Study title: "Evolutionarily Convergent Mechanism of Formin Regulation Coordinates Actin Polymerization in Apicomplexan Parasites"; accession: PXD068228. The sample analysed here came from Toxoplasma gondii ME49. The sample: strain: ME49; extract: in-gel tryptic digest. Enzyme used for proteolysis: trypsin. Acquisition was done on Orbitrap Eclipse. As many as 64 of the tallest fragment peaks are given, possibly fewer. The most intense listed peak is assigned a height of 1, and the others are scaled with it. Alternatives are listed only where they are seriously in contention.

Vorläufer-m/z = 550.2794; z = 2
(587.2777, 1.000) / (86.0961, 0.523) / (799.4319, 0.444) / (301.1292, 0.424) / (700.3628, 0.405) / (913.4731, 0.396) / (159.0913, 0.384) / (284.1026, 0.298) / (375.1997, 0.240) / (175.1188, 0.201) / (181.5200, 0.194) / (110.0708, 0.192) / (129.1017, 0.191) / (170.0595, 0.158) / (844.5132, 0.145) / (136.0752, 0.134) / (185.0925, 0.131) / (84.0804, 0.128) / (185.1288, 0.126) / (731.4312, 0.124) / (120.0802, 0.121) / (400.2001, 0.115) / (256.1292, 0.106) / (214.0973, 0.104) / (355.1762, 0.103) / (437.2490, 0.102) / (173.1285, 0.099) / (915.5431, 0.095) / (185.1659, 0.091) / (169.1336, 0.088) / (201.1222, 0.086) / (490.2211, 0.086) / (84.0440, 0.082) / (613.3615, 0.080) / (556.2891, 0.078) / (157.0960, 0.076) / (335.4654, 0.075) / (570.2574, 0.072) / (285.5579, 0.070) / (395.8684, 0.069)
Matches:
1. WNVLPDAER (almost certain, 99%)
Mods: none | Chemical formula: C49H74N14O15 | Theoretical neutral mass: 1098.5458 Da | Mass error: -1.4 ppm | Share of listed intensity explained: 61% | Protein match: Exportin 1, putative (TGME49_249530, S8G0P0) | Residues: 88-96 | Taxon: Toxoplasma gondii | Order not fixed by the main ion series: A7-E8
Ions assigned:
| m/z | ion |
|---|---|
| 84.0440 | E-H2O immonium |
| 86.0961 | L/I immonium |
| 159.0913 | W immonium |
| 175.1188 | y1 |
| 284.1026 | b2-NH3 |
| 301.1292 | b2 |
| 375.1997 | y3 |
| 400.2001 | b3 |
| 490.2211 | y4 |
| 570.2574 | y5-NH3 |
| 587.2777 | y5 |
| 700.3628 | y6 |
| 799.4319 | y7 |
| 913.4731 | y8 |